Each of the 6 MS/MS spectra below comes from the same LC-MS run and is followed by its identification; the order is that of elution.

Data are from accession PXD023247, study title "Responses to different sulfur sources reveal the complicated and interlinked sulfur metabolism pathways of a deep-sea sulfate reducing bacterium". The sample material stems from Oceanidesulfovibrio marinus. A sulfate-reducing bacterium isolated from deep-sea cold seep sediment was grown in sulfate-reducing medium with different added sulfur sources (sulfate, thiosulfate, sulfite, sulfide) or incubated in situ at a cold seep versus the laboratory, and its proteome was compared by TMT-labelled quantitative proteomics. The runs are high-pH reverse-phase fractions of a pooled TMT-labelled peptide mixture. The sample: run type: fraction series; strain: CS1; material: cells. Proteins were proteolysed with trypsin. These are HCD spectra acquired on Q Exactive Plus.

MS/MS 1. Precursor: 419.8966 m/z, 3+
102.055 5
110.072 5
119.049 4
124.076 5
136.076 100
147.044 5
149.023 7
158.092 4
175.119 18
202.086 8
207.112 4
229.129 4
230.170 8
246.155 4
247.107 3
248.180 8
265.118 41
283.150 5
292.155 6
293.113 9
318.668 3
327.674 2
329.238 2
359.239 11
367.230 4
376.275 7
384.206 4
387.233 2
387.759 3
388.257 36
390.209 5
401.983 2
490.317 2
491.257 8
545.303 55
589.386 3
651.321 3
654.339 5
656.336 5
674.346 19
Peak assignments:
ion	m/z
y1	175.119
y4	390.209
y5	491.257
b1	367.230
b3^2	292.155
b4	654.339
b4^2	327.674
y1-NH3	158.092
b3-H2O^2	283.150
b4-H2O^2	318.668
Imm-E	102.055
Imm-H	110.072
intact tag	230.170
Rank 1: (tmt)-HESALTGTGR [strong]
Mass error: +0.3 ppm; Organism: Oceanidesulfovibrio marinus; Precursor neutral mass: 1256.668 Da

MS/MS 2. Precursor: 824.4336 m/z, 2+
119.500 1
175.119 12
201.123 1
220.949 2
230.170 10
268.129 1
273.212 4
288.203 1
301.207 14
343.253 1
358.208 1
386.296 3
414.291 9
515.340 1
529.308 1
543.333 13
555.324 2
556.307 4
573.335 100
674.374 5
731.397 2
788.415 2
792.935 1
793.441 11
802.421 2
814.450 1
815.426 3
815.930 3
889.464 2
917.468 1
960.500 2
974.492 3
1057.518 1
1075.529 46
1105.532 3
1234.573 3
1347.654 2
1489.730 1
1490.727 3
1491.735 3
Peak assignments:
ion	m/z
y1	175.119
y2	288.203
y5	573.335
y9	917.468
y10	974.492
y11	1105.532
y12	1234.573
y13	1347.654
b1	301.207
b2	414.291
b3	543.333
b4	674.374
b5	731.397
b6	788.415
b7	889.464
b8	960.500
b9	1075.529
y3-NH3	358.208
y5-H2O	555.324
y5-NH3	556.307
b9-H2O	1057.518
a1	273.212
a2	386.296
a3	515.340
precursor-H2O^2	815.426
int. SI	201.123
intact tag	230.170
precursor-H2O^2 iso1	815.930
Rank 1: (tmt)-AIEMGGTADPTSIR [very strong]
Mass error: +1.6 ppm; Precursor neutral mass: 1646.853 Da

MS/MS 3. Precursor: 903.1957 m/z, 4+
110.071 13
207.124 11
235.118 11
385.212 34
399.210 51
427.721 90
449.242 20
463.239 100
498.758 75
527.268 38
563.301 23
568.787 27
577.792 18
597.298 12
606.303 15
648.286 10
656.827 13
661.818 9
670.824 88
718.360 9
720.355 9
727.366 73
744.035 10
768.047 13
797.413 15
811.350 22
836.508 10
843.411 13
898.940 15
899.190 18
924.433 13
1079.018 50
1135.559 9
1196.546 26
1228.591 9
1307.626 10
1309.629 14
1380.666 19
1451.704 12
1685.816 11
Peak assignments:
ion	m/z
y6	648.286
y7	811.350
y8	924.433
y11	1196.546
y12	1309.629
y13	1380.666
y14	1451.704
y16	1685.816
y16^2	843.411
y20^2	1079.018
y21^2	1135.559
y23^2	1228.591
y25^2	1307.626
b3	563.301
b5	797.413
b5^2	399.210
b6^2	427.721
b7^2	463.239
b8^2	498.758
b9^2	527.268
b10^2	577.792
b11^2	606.303
b12^2	670.824
b13^2	727.366
b19^3	720.355
b20^3	744.035
b10-H2O^2	568.787
b11-H2O^2	597.298
b12-H2O^2	661.818
b13-H2O^2	718.360
precursor-NH3^4	898.940
int. PH-CO	207.124
int. PH	235.118
Imm-H	110.071
precursor-NH3^4 iso1	899.190
Rank 1: (tmt)-EFGPHGAAGTGELPLTC(cam)PHAAISNAIYNAC(cam)GAR [very strong]
Mass error: +2.3 ppm; Precursor neutral mass: 3608.754 Da

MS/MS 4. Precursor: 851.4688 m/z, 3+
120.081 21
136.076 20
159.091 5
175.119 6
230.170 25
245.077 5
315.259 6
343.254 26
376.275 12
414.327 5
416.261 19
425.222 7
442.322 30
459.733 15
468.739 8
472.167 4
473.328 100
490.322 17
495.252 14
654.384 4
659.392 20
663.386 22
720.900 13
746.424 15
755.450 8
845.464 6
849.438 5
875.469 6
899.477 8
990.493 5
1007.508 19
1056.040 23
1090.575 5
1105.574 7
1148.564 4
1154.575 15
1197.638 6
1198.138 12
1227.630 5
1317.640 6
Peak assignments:
ion	m/z
y1	376.275
y3	654.384
y7^2	663.386
y8^2	720.900
y11^2	899.477
y13^2	1007.508
y14^2	1056.040
y15^2	1105.574
b1	343.254
b2	442.322
b5	755.450
b9	1227.630
a1	315.259
a2	414.327
precursor-H2O^3	845.464
Imm-F	120.081
intact tag	230.170
Rank 1: (tmt)-LVPTDIEDDK(tmt)GQEFMK(tmt) [very strong]
Mass error: +1.3 ppm; Organism: Oceanidesulfovibrio marinus; Precursor neutral mass: 2551.385 Da

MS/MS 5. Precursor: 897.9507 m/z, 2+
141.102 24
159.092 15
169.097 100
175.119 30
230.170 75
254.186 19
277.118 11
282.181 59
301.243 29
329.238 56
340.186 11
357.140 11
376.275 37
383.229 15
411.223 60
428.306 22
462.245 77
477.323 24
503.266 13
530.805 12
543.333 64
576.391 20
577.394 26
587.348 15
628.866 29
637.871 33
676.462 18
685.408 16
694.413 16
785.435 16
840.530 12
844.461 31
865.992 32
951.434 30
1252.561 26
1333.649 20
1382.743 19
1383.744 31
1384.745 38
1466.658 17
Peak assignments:
ion	m/z
y1	175.119
y3	462.245
y8	951.434
y11	1252.561
y13	1466.658
b1	329.238
b2	428.306
b3	543.333
b6	844.461
b11	1333.649
a1	301.243
Imm-W	159.092
intact tag	230.170
Rank 1: (tmt)-VVDSVDAMTADWTR [strong]
Mass error: +2.6 ppm; Organism: Oceanidesulfovibrio marinus; Precursor neutral mass: 1793.887 Da

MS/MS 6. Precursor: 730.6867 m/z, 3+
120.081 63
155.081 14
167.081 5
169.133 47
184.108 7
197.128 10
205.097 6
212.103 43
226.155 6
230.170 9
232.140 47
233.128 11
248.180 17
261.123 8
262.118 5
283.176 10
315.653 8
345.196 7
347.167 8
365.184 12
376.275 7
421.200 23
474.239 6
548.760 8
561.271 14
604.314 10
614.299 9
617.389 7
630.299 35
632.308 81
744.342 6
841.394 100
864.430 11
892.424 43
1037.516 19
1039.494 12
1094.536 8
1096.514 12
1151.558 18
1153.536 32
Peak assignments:
ion	m/z
y2	232.140
y3	347.167
y5	630.299
y5^2	315.653
y6	744.342
y7	841.394
y7^2	421.200
y9	1037.516
y10	1094.536
y11	1151.558
b1	345.196
b2	474.239
b3	561.271
b4	632.308
b6	892.424
b7	1039.494
b8	1096.514
b9	1153.536
b4-H2O	614.299
a4	604.314
a6	864.430
int. GP	155.081
int. PV-CO	169.133
int. PN-CO	184.108
int. PV	197.128
int. FG	205.097
int. PN	212.103
int. PY-CO	233.128
int. PY	261.123
int. FGG	262.118
Imm-F	120.081
intact tag	230.170
Rank 1: (tmt)-DESAPYFGGPVPNPWDGR [very strong]
Mass error: +0.1 ppm; Precursor neutral mass: 2189.038 Da